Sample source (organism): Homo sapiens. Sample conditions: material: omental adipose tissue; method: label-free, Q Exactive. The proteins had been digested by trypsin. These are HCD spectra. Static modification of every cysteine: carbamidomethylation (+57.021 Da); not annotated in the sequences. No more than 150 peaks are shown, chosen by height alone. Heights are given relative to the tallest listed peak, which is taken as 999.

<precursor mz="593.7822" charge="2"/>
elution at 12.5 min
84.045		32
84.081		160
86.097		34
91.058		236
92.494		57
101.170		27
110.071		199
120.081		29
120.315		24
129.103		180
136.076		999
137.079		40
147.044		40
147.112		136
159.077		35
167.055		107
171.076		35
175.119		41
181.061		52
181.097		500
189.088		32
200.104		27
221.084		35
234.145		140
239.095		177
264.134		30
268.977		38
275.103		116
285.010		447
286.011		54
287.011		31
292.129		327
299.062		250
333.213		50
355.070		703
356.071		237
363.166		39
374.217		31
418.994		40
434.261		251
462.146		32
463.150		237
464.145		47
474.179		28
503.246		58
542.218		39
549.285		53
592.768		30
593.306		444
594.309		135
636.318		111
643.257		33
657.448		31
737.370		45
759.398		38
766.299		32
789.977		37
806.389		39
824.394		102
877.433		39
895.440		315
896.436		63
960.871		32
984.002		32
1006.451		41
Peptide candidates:
- YQASTSN(deam)TVSK (confidence 99%)
Monoisotopic mass: 1185.5513 Da; Error: -1.3 ppm; Intensity explained: 43%; Cleavages seen: 9 of 10; Taxon: Homo sapiens; Observed mass: 1185.550 Da
Peaks accounted for:
84.045: imm(Q-NH3)
84.081: imm(K-NH3)
129.103: y(1)-H2O
136.076: imm(Y)
137.079: imm(Y) iso1
147.112: y(1)
159.077: int AS
171.076: int ST-H2O
189.088: int ST
200.104: int QA
234.145: y(2)
264.134: a(2)
275.103: b(2)-NH3
292.129: b(2)
333.213: y(3)
363.166: b(3)
434.261: y(4)
503.246: y(10)-H2O(2+)
549.285: y(5)
636.318: y(6)
737.370: y(7)
806.389: y(8)-H2O
824.394: y(8)
877.433: y(9)-H2O
895.440: y(9)
896.436: y(9) iso1